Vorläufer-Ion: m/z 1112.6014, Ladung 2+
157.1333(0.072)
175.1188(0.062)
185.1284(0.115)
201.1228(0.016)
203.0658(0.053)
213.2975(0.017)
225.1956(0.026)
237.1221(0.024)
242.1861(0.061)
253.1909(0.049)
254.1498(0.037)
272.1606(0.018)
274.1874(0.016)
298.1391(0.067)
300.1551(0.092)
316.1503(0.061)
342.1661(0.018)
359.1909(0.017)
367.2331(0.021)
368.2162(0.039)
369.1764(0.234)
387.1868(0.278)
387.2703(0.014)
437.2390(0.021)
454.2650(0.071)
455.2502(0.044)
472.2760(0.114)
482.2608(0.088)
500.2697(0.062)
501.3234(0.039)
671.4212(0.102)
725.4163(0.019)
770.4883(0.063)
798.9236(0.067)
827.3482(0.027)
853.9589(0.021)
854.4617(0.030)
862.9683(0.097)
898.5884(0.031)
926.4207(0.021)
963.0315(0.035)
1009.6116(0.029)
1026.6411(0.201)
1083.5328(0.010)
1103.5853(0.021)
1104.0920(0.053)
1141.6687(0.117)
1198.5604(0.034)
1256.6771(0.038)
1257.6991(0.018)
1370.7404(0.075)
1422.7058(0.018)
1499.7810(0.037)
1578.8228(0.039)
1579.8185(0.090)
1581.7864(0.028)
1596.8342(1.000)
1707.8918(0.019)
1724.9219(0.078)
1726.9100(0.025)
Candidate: ALDSLKPENDDQKVGINIVR (likely, 70%); else SLDALKPENDDQKVGINIVR (long shot, 30%)
More than one sequence is compatible with the scan.
Fragment ions (first sequence): 1596.8342 y14; 387.1868 b4; 369.1764 b4-18; 1026.6411 y9; 1141.6687 y10; 185.1284 b2; 472.2760 a5; 671.4212 y6; 862.9683 y15(2+); 300.1551 b3; 1579.8185 y14-17; 482.2608 b5-18; 1724.9219 y15; 1370.7404 y12; 157.1333 a2; 798.9236 y14(2+); 298.1391 int. LDS-18; 770.4883 y7; 500.2697 b5; 175.1188 y1; 242.1861 int. LK; 316.1503 int. LDS; 1104.0920 prec-17(2+); 203.0658 int. DS; 1578.8228 y14-18; 1499.7810 y13; 963.0315 y17(2+); 1198.5604 b11; 898.5884 y8; 854.4617 b8; 1009.6116 y9-17; 1103.5853 prec-18(2+); 853.9589 y15-18(2+); 1707.8918 y15-17; 725.4163 b7; 272.1606 a3; 359.1909 a4; 274.1874 y2; 201.1228 int. SL; 387.2703 y3; 1083.5328 b10

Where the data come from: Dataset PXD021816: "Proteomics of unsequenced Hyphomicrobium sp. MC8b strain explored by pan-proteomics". The material is from Hyphomicrobium sp. MC8b. Conditions of this sample: strain: MC8b; material: cells; medium: mineral minimal medium; time: exponential phase; genome: PRJEB40967. The enzyme used for digestion was trypsin. Mass spectrometer used: Q Exactive HF.